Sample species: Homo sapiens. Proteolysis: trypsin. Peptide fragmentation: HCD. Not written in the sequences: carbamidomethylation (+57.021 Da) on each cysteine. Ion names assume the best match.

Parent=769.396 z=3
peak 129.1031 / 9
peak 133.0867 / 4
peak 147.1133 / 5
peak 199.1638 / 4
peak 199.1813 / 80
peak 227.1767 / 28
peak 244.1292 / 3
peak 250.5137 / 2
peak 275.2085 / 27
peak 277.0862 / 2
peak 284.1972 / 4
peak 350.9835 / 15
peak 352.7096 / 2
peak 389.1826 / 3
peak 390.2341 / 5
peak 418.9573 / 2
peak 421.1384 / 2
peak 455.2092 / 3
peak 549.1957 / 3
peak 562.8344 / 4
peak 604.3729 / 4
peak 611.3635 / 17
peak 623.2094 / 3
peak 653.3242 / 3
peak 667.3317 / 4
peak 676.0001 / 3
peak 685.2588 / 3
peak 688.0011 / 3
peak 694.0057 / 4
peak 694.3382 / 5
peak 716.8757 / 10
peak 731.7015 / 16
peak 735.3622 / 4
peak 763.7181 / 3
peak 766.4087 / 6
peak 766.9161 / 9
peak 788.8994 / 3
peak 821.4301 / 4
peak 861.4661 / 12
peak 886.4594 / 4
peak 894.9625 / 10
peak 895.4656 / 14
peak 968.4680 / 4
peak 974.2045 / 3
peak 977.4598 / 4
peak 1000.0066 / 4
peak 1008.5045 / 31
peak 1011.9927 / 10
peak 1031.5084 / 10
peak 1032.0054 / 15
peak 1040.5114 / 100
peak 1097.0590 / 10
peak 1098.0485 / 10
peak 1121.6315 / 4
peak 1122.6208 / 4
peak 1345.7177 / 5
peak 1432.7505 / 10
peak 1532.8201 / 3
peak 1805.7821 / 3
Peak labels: {"129.1031": "y1-H2O", "147.1133": "y1", "199.1813": "a2", "227.1767": "b2", "244.1292": "int(DK)", "275.2085": "y2", "277.0862": "int(M[Oxidation]E)", "284.1972": "b3", "390.2341": "y3", "421.1384": "int(GSM[Oxidation]E)", "604.3729": "y5", "694.0057": "y18^3", "694.3382": "y18^3 isotope", "716.8757": "y12^2", "731.7015": "y19^3", "763.7181": "precursor-NH3^3", "766.4087": "y13^2", "766.9161": "y13^2 isotope", "821.4301": "y14-H2O^2", "861.4661": "y7", "886.4594": "y15-NH3^2", "894.9625": "y15^2", "895.4656": "y15^2 isotope", "968.4680": "y16^2", "1008.5045": "y18-CH4SO^2", "1011.9927": "y17^2", "1031.5084": "y18-H2O^2", "1032.0054": "y18-NH3^2", "1040.5114": "y18^2", "1097.0590": "y19^2", "1121.6315": "y9", "1345.7177": "y11", "1432.7505": "y12"}
Plausible peptides:
1. LLGSM[Oxidation]EQVSSHFLEQTLDKK (prob. 99%)
Modified residues: oxidation on M5; Elemental formula: C100H164N26O34S; Monoisotopic mass: 2305.1624 Da; Cleavages seen: 14 of 19; Protein match: Integrator complex subunit 4 (INTS4, Q96HW7); Location: 305-324; Protein's organism: Homo sapiens; Residues whose order the peaks leave open: E6-Q7, S10-H11, F12-L13, E14-Q15, T16-L17